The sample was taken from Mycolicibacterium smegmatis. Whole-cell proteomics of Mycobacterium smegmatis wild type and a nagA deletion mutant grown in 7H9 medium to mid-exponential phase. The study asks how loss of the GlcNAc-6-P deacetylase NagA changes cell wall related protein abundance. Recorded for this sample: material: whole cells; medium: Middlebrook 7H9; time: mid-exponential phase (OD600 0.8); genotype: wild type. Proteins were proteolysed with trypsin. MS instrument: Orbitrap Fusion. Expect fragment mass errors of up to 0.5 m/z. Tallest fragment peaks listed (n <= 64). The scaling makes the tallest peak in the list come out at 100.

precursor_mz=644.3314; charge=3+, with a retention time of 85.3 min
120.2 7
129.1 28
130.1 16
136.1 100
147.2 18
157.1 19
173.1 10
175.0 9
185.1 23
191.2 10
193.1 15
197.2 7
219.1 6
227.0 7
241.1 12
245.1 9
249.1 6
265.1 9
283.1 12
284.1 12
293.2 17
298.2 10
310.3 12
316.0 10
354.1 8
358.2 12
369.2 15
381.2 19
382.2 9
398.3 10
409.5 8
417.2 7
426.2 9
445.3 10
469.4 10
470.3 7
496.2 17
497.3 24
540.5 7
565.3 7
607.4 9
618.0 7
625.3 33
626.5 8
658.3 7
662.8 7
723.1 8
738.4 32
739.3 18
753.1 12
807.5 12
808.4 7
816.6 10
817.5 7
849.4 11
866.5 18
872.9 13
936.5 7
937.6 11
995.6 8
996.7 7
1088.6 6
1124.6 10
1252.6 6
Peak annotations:
- 147.2: y1 +K
- 310.3: y2 +Y
- 381.2: y3 +A
- 191.2: y3^2
- 496.2: y4 +D
- 625.3: y5 +E
- 738.4: y6 +I
- 866.5: y7 +Q
- 995.6: y8 +E
- 1124.6: y9 +E
- 157.1: b3^2 +KAL
- 497.3: b5 +IA
- 807.5: b7 +FY
- 936.5: b8 +E
- 129.1: y1-18
- 293.2: y2-17
- 607.4: y5-18
- 849.4: y7-17
- 398.3: a4
- 120.2: imm. F
- 136.1: imm. Y
- 739.3: y6 iso1
- 808.4: b7 iso1
- 996.7: y8 iso1
Possible identities:
1) KALIAFYEEQIEDAYK 99%
PTMs: none
Formula: C90H135N19O28
Calculated mass: 1929.9724 Da
Precursor error: -0.0 ppm
Explained intensity: 54%
Cleavages seen: 11 of 15
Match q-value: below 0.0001
Source protein: Isocitrate dehydrogenase [NADP] (MSMEG_1654, A0QSZ3)
Protein positions: 232-247
Taxon: Mycolicibacterium smegmatis
Observed mass: 1929.972 Da